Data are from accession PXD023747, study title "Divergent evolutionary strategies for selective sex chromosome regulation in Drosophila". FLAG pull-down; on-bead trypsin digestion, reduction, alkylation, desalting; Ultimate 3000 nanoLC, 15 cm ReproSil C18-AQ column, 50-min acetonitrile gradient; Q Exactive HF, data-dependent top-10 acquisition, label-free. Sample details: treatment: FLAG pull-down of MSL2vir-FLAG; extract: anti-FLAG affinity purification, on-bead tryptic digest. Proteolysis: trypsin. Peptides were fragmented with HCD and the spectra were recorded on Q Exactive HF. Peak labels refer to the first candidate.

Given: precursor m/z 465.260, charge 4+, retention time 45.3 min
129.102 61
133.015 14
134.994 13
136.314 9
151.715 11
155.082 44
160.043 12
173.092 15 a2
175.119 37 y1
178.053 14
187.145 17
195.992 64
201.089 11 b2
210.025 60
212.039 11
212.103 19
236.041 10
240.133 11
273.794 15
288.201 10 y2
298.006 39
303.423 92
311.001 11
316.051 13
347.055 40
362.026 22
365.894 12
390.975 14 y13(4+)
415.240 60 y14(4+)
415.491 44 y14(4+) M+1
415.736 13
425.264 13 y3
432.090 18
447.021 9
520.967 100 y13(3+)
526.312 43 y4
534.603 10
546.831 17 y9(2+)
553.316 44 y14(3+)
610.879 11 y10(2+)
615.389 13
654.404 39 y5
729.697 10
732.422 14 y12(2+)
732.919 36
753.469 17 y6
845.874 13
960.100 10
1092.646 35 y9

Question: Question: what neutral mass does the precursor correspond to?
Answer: 1857.011 Da, calculated as (m/z − 1.00728) × 4.

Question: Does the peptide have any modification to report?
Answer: No, none.

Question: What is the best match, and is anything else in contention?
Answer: EAPPNEKPEIVKTHLR
Confidence: 0.99